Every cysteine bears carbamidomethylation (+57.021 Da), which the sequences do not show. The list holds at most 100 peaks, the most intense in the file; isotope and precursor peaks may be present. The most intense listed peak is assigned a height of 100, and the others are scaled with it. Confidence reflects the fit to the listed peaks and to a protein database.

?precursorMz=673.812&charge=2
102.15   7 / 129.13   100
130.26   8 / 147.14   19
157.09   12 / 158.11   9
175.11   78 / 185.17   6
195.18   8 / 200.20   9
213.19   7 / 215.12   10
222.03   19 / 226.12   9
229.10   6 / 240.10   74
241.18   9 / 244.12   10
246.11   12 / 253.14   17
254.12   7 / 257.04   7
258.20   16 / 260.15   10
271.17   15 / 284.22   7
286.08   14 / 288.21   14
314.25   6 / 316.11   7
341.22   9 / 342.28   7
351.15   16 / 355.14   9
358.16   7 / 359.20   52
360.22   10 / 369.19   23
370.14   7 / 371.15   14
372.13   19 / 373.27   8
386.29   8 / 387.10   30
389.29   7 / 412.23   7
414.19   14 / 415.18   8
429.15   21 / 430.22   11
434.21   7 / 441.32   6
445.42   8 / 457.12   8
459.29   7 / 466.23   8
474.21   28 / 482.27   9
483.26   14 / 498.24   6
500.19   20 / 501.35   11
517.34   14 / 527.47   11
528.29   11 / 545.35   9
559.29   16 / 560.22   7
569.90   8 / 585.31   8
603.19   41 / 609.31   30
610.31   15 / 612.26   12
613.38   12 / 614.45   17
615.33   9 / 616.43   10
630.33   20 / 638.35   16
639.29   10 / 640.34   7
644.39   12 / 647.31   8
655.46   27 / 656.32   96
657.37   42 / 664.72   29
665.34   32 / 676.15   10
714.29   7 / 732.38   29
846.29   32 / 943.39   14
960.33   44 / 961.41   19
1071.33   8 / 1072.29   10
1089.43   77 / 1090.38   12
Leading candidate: EKENNEEDALR (0.99)
Mods: none
Molecular formula: C53H87N17O24
Monoisotopic mass: 1345.6110 Da
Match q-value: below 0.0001
Measured neutral mass: 1345.609 Da
Annotation:
175.11: y1
288.21: y2
359.20: y3
474.21: y4
603.19: y5
732.38: y6
846.29: y7
960.33: y8
1089.43: y9
545.35: y9++
609.31: y10++
258.20: b2
387.10: b3
157.09: y1-H2O
271.17: y2-NH3
341.22: y3-H2O
457.12: y4-NH3
585.31: y5-H2O
714.29: y6-H2O
943.39: y8-NH3
1071.33: y9-H2O
240.10: b2-H2O
369.19: b3-H2O
483.26: b4-H2O
102.15: a1
664.72: prec-H2O++
360.22: y3 M+1
961.41: y8 M+1
1090.38: y9 M+1

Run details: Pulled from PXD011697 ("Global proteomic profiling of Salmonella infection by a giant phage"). The material is from Salmonella phage SPN3US. Recorded for this sample: material: cells; medium: M9CA medium with glucose. Protease for the digest: trypsin. Instrument used: Orbitrap Fusion Lumos. Fragment masses are of low resolution, good to about 0.5 m/z.